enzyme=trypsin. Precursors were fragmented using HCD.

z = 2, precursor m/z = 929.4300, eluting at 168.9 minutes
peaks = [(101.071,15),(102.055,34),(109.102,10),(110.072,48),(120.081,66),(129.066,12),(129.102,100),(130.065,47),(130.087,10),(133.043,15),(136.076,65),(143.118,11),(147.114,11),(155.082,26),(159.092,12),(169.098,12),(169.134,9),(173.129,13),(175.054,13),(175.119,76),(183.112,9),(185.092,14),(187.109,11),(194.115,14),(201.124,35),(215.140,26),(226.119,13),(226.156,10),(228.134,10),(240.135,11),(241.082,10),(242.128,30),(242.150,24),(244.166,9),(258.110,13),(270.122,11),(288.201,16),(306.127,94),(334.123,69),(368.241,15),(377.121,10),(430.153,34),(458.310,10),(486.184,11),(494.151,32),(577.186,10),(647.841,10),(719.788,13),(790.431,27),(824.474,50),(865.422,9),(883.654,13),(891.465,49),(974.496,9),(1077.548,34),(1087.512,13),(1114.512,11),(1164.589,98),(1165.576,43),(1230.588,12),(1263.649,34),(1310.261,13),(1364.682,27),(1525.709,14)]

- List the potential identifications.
  M(+15.99)WC(+57.02)TVSWTC(+57.02)LQTIR [99%]

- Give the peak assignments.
  imm Q = 101.071, imm C(cam) = 133.043, imm W = 159.092, y1 = 175.119, b2-CH4SO = 270.122, y2 = 288.201, a2 = 306.127, b2 = 334.123, b3-CH4SO = 430.153, b3 = 494.151, b4-H2O = 577.186, y6 = 790.431, y7 = 891.465, y8 = 1077.548, y9 = 1164.589, y10 = 1263.649, y11 = 1364.682

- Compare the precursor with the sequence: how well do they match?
  m/z (calc) = 929.4259; error = +4.4 ppm.

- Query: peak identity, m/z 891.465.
  Peak m/z 891.465 -> y7: the last 7 residues (TCLQTIR), charge 1+.